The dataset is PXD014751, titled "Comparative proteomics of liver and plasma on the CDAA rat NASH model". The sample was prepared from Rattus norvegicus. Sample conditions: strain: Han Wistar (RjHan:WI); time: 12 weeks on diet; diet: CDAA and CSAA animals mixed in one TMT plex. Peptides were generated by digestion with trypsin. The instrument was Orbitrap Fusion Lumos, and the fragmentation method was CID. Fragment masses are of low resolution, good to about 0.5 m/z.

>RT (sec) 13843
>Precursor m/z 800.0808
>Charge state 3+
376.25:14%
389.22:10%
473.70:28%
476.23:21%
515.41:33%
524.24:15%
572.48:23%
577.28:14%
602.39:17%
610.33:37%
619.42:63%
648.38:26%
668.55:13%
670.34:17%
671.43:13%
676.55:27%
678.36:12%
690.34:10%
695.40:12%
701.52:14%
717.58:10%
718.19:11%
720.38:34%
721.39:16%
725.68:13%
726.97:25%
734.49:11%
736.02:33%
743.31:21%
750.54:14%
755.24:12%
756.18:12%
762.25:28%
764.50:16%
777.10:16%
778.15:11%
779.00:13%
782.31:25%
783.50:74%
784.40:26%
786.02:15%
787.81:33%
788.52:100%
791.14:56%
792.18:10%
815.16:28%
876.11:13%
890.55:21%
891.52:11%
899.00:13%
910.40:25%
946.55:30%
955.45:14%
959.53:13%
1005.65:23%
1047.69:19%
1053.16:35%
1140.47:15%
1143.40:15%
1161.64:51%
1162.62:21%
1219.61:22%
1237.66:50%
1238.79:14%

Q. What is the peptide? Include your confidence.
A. [TMT6plex]-IIDVIYTNPTEDFGDSLTR
Probability: 0.99
Could also be: n/a

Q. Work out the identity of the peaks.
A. 389.22 y3, 476.23 y4, 648.38 y6, 910.40 y8, 1140.47 y10, 1237.66 y11, 619.42 y11^2+, 676.55 y12^2+, 726.97 y13^2+, 670.34 b4, 783.50 b5, 946.55 b6, 1047.69 b7, 1161.64 b8, 876.11 b13^2+, 1005.65 b16^2+, 736.02 b11-H2O^2+, 1053.16 b17-H2O^2+, 784.40 b5 isotope, 1162.62 b8 isotope, 1238.79 y11 isotope

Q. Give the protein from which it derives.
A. ATP-binding cassette sub-family B member 10, mitochondrial (Abcb10, Q5FVL8), residues 160 to 178 (not unique: other genes encoding it, 1).

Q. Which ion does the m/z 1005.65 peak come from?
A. m/z 1005.65 is labelled b16^2+, which refers to the first 16 residues (IIDVIYTNPTEDFGDS), charge 2+.

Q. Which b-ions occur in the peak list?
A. b4, b5, b6, b7, b8, b13 and b16.